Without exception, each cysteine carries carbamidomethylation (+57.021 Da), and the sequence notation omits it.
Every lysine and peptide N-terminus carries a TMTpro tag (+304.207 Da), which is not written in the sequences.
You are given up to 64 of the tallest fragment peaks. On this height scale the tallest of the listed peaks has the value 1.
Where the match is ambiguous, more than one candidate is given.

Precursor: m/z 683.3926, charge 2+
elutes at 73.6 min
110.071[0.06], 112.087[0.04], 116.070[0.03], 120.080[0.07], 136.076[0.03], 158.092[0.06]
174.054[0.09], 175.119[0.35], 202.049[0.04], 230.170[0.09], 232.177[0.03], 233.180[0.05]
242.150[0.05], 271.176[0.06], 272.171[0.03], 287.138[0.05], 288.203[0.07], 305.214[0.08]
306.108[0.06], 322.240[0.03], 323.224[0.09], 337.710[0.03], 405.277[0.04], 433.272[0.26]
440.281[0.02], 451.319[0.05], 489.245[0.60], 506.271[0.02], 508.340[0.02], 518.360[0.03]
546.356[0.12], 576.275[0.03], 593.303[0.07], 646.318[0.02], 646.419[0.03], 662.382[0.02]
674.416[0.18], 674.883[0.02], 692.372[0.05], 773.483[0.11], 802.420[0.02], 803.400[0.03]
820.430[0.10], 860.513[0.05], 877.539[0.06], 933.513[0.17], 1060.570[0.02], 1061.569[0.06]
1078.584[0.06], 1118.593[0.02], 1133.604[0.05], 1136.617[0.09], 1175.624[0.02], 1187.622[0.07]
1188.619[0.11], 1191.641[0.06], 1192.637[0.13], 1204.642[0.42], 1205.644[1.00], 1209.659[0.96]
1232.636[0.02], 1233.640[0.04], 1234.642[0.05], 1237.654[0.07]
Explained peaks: {"175.119": "y1 +R", "288.203": "y2 +L", "506.271": "y3 +W(+31.99)", "593.303": "y4 +S", "692.372": "y5 +V", "820.430": "y6 +Q", "933.513": "y7 +I", "433.272": "b1 +Q", "546.356": "b2 +I", "674.416": "b3 +Q", "773.483": "b4 +V", "860.513": "b5 +S", "1078.584": "b6 +W(+31.99)", "158.092": "y1-17", "271.176": "y2-17", "489.245": "y3-17", "576.275": "y4-17", "802.420": "y6-18", "803.400": "y6-17", "1060.570": "b6-18", "405.277": "a1", "518.360": "a2", "646.419": "a3", "674.883": "parent-17^2+", "112.087": "imm(R-17)", "305.214": "whole tag"}
Interpretation: QIQVSW(+31.99)LR, 0.90
Calculated mass: 1364.7737 Da | Mass error: -2.2 ppm | Backbone bonds with an ion: 7 of 7 | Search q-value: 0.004 | Source protein: Immunoglobulin heavy constant mu (IGHM, P01871) | Protein positions: 143-150 | Measured neutral mass: 1364.771 Da | Order not shown by the fragments: none

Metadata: Sample organism: Homo sapiens. Digested with trypsin. Instrument used: Orbitrap Exploris 480. Fragmentation used: HCD.